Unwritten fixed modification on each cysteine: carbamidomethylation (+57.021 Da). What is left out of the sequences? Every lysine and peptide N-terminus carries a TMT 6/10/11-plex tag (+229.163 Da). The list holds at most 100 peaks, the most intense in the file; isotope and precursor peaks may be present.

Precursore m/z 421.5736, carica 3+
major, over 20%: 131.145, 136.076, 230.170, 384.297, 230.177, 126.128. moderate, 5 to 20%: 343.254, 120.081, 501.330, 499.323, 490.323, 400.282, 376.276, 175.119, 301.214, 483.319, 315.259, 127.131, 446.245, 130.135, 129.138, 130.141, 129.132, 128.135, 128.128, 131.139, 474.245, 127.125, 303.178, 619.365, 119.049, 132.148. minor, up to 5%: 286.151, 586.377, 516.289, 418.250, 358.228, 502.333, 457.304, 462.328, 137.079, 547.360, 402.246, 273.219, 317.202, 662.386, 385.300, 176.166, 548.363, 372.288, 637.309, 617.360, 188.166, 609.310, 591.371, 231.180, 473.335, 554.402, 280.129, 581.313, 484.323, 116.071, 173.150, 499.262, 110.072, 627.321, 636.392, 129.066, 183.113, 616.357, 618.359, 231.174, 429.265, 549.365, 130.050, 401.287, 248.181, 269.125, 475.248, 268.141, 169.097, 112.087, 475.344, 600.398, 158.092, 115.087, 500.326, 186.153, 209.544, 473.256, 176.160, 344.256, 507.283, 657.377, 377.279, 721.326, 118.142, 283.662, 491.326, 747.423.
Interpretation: LFEQNVQR [0.99]
Modifications: only the fixed ones | Molecular formula: C53[13C]4H92N15[15N]O16 | Theoretical neutral mass: 1261.6982 Da | Precursor error: +0.6 ppm | Bond coverage: 7 of 7 | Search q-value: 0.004 | Order not fixed by the main ion series: none
Fragment ions: 112.087 Imm-R-NH3; 120.081 Imm-F; 126.128 reporter ion; 127.125 reporter ion; 127.131 reporter ion; 128.128 reporter ion; 128.135 reporter ion; 129.132 reporter ion; 129.138 reporter ion; 130.135 reporter ion; 130.141 reporter ion; 131.139 reporter ion; 131.145 reporter ion; 132.148 reporter ion isotope; 158.092 y_1-NH3; 175.119 y_1; 230.170 intact tag; 231.174 intact tag isotope; 286.151 y_2-NH3; 303.178 y_2; 315.259 a_1; 343.254 b_1; 344.256 b_1 isotope; 402.246 y_3; 462.328 a_2; 490.323 b_2; 491.326 b_2 isotope; 499.262 y_4-NH3; 516.289 y_4; 591.371 a_3; 619.365 b_3; 627.321 y_5-NH3; 747.423 b_4

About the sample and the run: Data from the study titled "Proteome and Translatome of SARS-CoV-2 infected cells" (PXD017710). The sample derives from Homo sapiens. Experimental condition: run type: fraction series; material: cells; fraction: 4. Peptides were generated by digestion with trypsin. Acquired on Q Exactive HF with HCD.